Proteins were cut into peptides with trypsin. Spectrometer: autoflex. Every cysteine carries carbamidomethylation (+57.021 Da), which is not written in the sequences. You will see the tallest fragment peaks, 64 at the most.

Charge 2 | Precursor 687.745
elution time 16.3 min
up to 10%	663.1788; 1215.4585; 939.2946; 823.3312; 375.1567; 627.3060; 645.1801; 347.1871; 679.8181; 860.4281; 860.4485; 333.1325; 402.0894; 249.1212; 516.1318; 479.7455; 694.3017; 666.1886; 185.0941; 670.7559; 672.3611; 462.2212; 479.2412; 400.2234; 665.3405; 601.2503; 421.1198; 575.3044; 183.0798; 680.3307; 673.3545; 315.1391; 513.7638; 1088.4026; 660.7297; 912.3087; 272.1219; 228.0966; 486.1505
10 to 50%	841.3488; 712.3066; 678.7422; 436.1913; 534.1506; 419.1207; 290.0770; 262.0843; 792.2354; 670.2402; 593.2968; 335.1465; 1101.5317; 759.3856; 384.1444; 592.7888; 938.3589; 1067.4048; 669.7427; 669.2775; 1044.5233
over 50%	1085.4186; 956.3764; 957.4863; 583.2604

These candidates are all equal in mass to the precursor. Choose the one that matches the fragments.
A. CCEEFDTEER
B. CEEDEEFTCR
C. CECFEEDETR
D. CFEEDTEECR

CEEDEEFTCR, listed as B. Count of matched b and y ions: 0 for A, 12 for B, 2 for C and 3 for D.

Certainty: 0.99
Peak identities: 249.1212: internal-FT, 262.0843: a2, 290.0770: b2, 335.1465: y2, 419.1207: b3, 436.1913: y3, 516.1318: b4-H2O, 534.1506: b4, 583.2604: y4, 645.1801: b5-H2O, 678.7422: p-H2O^2+, 694.3017: y5-H2O, 712.3066: y5, 792.2354: b6, 823.3312: y6-H2O, 841.3488: y6, 938.3589: y7-H2O, 939.2946: b7, 956.3764: y7, 1067.4048: y8-H2O, 1085.4186: y8